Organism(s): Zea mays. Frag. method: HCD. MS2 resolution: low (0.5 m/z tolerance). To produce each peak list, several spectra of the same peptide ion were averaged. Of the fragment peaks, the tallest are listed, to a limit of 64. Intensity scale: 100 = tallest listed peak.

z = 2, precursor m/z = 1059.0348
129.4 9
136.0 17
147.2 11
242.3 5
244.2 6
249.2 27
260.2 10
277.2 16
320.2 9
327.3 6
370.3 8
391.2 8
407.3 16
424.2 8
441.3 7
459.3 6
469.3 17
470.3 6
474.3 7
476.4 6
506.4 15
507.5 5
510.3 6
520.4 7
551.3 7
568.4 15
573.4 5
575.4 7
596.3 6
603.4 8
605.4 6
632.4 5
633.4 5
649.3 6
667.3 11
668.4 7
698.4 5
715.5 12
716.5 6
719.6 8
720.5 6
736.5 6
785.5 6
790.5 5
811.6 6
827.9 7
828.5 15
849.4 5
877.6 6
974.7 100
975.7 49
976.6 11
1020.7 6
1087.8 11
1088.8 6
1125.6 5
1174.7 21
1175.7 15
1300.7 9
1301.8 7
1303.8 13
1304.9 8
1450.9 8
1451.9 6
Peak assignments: 147.2 -> y1, 242.3 -> y2-H2O, 249.2 -> a2, 260.2 -> y2, 277.2 -> b2, 320.2 -> a3, 407.3 -> y3, 506.4 -> y4, 507.5 -> y4 13C, 520.4 -> b5, 605.4 -> y5, 649.3 -> b6-H2O, 667.3 -> b6, 719.6 -> y6, 790.5 -> y7, 877.6 -> y8, 974.7 -> y9, 975.7 -> y9 13C, 1087.8 -> y10, 1088.8 -> y10 13C, 1125.6 -> b10-H2O, 1174.7 -> y11, 1175.7 -> y11 13C, 1303.8 -> y12, 1304.9 -> y12 13C, 1450.9 -> y13, 1451.9 -> y13 13C
Proposed sequence: YIAGDM(ox)FESIPSANVVFLK
Posterior probability: 0.99
Modified residues: oxidation on M6
Elemental formula: C98H149N21O29S
Theoretical neutral mass: 2116.0551 Da
Explained intensity: 58%
Stretches of unproven order: Y1-I2, A3-D5